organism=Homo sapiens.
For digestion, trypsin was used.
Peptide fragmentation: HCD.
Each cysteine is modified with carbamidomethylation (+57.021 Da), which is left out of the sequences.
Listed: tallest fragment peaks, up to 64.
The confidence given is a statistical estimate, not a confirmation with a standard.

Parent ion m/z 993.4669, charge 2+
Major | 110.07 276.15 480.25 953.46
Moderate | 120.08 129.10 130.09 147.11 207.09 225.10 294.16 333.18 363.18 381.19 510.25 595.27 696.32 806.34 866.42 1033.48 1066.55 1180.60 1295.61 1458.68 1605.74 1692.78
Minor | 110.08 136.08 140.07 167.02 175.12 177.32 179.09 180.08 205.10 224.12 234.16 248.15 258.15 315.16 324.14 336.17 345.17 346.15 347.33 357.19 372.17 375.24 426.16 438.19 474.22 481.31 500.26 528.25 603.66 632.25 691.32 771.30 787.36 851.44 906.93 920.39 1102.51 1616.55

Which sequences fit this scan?
GVHSFYN(deam)NISGLTDFGEK
Est. probability: 99%

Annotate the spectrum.
y1 147.11, y3 333.18, y4 480.25, y5 595.27, y6 696.32, y8 866.42, y9 953.46, y10 1066.55, y11 1180.60, y12 1295.61, y13 1458.68, y14 1605.74, y15 1692.78, b3 294.16, b4 381.19, b6 691.32, b7 806.34, b8 920.39, b9 1033.48, y1-NH3 130.09, y2-H2O 258.15, b3-H2O 276.15, b4-H2O 363.18, b5-H2O 510.25, a2 129.10, int FG 205.10, int HS-H2O 207.09, int HS 225.10, int HSF 372.17, int FYN(deam) 426.16, immonium H 110.07, immonium F 120.08, immonium Y 136.08

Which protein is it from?
Dipeptidase 2 (DPEP2, Q9H4A9), residues 228 to 245.

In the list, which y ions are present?
y1, y3, y4, y5, y6, y8, y9, y10, y11, y12, y13, y14 and y15.

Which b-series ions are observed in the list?
b3, b4, b6, b7, b8 and b9.

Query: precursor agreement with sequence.
Taking 993.4656 as the calculated m/z, the error equals +1.3 ppm.